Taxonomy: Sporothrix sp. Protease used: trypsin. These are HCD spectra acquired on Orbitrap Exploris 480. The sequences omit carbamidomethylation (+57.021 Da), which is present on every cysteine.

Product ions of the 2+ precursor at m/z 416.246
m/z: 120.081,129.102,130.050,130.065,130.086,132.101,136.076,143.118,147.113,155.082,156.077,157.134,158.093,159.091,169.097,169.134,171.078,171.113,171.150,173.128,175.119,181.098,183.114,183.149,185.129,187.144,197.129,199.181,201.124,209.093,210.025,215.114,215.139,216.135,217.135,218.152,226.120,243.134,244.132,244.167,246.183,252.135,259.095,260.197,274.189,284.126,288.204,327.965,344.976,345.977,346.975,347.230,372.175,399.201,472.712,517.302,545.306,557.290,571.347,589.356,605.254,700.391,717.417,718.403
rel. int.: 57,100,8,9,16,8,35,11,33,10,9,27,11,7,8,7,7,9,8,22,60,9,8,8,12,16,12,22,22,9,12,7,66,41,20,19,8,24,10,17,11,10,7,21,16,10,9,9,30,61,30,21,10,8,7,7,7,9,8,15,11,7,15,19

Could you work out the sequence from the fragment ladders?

Precursor (2+) at m/z 416.246: neutral mass 830.477 Da.

y ladder (C-terminus first), start = water + proton (19.018):
y1 147.113: +128.095 = K
y3 347.230: +200.117 = maybe L/I + S, or T + V; order not shown
y5 589.356: +242.126 = maybe E + L/I, or K + N; order not shown
y6 718.403: +129.047 = E
What remains between the final y ion and the whole peptide (MH+)? 113.08 = L/I

b ions: N-terminus first, starting mass one proton (1.007):
b2 243.134: +242.127 = maybe E + L/I, or K + N; order not shown
b3 372.175: +129.041 = E

Between the cleavages of b 372.175 and y 347.230, by the precursor mass: 113.09 = L/I

Reading, N- to C-terminus: LEEL[200.117]K (unresolved stretches are given as masses). L is written for L/I.

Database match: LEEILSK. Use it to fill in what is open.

200.117: LS, 200.116 by calculation
The peptide's calculated mass is 830.475 Da.

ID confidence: 0.95
Annotated peaks: y_1-H2O 129.10, y_1-NH3 130.09, y_1 147.11, a_2 215.14, y_2-H2O 216.14, b_2 243.13, y_3 347.23, b_3 372.18, y_5-H2O 571.35, y_5 589.36, y_6-H2O 700.39, y_6 718.40